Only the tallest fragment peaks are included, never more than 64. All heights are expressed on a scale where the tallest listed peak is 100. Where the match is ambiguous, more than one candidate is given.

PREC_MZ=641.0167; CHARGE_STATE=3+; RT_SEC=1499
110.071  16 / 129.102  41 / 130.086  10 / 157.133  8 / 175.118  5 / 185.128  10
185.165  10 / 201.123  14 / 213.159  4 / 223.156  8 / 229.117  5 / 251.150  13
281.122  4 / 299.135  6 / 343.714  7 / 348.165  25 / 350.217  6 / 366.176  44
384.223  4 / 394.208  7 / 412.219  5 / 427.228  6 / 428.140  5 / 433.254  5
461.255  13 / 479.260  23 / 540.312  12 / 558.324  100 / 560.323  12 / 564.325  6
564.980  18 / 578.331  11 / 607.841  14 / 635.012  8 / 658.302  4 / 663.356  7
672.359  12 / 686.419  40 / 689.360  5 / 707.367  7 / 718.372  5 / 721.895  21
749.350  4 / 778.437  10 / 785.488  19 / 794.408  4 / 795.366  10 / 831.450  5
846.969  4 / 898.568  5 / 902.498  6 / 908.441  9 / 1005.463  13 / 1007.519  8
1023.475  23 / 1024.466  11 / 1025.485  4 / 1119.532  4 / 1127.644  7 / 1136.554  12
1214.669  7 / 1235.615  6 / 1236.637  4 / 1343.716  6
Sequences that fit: unassigned

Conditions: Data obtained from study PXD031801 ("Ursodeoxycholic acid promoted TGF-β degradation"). The sample was taken from Mus musculus. Protein digestion was performed with trypsin. Setup: Orbitrap Fusion Lumos, HCD.